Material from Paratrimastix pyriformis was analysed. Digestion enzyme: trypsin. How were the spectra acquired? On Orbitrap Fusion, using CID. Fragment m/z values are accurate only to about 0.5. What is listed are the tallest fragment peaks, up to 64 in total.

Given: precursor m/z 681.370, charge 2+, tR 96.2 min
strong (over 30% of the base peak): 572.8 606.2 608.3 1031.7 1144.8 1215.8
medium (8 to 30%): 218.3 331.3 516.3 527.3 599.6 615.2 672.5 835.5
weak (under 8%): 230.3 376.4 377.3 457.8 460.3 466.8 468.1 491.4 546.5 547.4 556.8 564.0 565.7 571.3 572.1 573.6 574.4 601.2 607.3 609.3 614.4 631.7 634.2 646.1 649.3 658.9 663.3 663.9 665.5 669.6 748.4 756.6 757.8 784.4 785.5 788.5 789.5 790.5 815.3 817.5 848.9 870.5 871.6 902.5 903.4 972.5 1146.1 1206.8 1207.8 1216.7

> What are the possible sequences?
(+229.16)-MVSSNSPVLAQ (confident)

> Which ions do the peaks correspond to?
y2 at 218.3; y3 at 331.3; b2 at 460.3; y5 at 527.3; b3 at 547.4; y6 at 614.4; prec-H2O^2 at 672.5; b5 at 748.4; b6-H2O at 817.5; b6 at 835.5; y9 at 902.5; y9 iso1 at 903.4; b8 at 1031.7; b9 at 1144.8; b10 at 1215.8; b10 iso1 at 1216.7

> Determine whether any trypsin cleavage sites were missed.
None.